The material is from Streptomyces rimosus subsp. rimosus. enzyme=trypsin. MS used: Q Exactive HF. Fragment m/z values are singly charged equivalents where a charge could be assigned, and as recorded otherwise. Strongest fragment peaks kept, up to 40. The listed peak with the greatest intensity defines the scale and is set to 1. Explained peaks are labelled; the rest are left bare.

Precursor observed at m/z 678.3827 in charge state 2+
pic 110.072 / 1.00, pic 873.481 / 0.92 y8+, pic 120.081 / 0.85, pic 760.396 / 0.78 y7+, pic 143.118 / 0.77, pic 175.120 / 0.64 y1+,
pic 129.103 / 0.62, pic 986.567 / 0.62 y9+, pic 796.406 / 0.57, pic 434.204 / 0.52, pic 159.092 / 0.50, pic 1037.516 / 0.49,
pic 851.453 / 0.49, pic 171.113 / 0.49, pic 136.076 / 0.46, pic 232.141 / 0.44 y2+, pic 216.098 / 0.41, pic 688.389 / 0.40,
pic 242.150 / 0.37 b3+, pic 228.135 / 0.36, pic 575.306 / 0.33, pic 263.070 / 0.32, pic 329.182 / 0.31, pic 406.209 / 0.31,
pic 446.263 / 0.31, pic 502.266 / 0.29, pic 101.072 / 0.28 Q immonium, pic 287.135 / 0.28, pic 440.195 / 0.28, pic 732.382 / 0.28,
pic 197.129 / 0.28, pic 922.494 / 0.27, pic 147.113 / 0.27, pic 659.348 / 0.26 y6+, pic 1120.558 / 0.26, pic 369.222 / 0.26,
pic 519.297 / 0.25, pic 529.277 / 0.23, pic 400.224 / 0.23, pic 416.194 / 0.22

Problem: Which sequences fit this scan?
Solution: AAVQLLTAQIDGR (very high, 98%)

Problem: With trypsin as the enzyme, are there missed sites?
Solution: No.